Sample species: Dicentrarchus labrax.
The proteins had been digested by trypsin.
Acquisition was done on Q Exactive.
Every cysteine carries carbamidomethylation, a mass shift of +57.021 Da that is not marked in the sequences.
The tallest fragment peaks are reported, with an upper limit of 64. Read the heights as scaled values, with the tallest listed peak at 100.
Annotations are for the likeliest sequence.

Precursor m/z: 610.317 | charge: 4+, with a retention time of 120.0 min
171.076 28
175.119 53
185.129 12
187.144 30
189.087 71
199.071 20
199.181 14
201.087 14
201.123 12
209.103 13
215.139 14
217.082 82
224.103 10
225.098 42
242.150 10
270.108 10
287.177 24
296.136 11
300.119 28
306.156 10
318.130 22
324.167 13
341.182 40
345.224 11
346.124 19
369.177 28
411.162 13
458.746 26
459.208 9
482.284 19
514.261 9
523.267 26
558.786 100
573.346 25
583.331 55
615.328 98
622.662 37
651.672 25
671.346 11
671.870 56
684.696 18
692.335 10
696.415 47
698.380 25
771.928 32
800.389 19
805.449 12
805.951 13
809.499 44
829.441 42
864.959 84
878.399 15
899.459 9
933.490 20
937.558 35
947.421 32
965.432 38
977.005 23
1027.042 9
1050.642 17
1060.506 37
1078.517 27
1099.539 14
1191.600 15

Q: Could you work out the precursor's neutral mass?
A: Subtract 1.00728 from the m/z and multiply the result by 4: 2437.239 Da.

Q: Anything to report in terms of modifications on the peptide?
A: No, there is none to report.

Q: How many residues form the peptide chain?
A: Residues: 22.

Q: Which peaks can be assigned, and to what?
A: 175.119 = y1 +R; 573.346 = y4 +EIR; 287.177 = y4++; 458.746 = y7++ +VED; 523.267 = y8++ +E; 558.786 = y9++ +A; 615.328 = y10++ +L; 671.870 = y11++ +L; 771.928 = y13++ +SL; 829.441 = y14++ +D; 864.959 = y15++ +A; 933.490 = y16++ +H; 622.662 = y16+++; 977.005 = y17++ +S; 651.672 = y17+++; 684.696 = y18+++ +V; 217.082 = b2 +ES; 671.346 = y5-NH3; 800.389 = y6-NH3; 899.459 = y7-NH3; 514.261 = y8-H2O++; 1099.539 = y9-NH3; 199.071 = b2-H2O; 270.108 = b3-H2O; 369.177 = b4-H2O; 692.335 = b7-H2O; 878.399 = b9-H2O; 965.432 = b10-H2O; 1078.517 = b11-H2O; 1191.600 = b12-H2O; 189.087 = a2; 185.129 = LA internal; 201.087 = AE internal; 201.123 = SL internal; 209.103 = HA internal; 225.098 = SH internal; 296.136 = SHA internal; 306.156 = VSH-H2O internal; 324.167 = VSH internal; 411.162 = SHAD internal

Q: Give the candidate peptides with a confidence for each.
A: {"ESAVVSHADSLLLAEVEDEIRR": "99%"}

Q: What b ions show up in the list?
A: b2.

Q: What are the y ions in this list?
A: y1, y4, y7, y8, y9, y10, y11, y13, y14, y15, y16, y17 and y18.